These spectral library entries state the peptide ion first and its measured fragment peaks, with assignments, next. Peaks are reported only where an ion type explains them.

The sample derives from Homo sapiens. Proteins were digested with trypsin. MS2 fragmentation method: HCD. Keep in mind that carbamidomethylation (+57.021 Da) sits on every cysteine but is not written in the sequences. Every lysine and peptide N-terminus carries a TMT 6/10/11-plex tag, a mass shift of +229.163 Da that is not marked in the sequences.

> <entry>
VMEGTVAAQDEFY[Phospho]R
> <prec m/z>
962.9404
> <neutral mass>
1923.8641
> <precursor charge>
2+
m/z	int	Annotation
102.06	8	imm E
112.09	7	imm R-NH3
120.08	13	imm F
136.08	14	imm Y
158.09	10	y1-NH3
175.12	26	y1
216.04	11	imm Y(ph)
230.17	100	intact tag
301.24	27	a1
329.24	42	b1
460.28	16	b2
565.22	10	y3
589.32	17	b3
646.34	9	b4
676.25	17	y4-H2O
694.26	8	y4
747.39	12	b5
917.50	9	b7
954.44	18	precursor-NH3++
Confidence: confident

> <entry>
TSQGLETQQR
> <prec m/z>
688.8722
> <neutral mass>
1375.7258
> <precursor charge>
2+
m/z	int	Annotation
101.07	27	imm Q
102.06	8	imm E
112.09	17	imm R-NH3
157.11	6	y1-H2O
158.09	23	y1-NH3
175.12	84	y1
213.09	6	ET-H2O internal
230.17	89	intact tag
231.10	9	ET internal
285.17	5	y2-H2O
286.15	31	y2-NH3
303.18	100	y2
303.22	20	a1
331.22	37	b1
390.25	7	a2
418.25	17	b2
518.31	7	a3
546.31	24	b3
603.33	55	b4
661.33	6	y5
679.86	16	precursor-H2O++
716.41	47	b5
774.41	7	y6
831.43	23	y7
942.47	7	y8-NH3
959.49	10	y8
1046.52	37	y9
1046.57	7	a8
1074.56	28	b8
Confidence: confident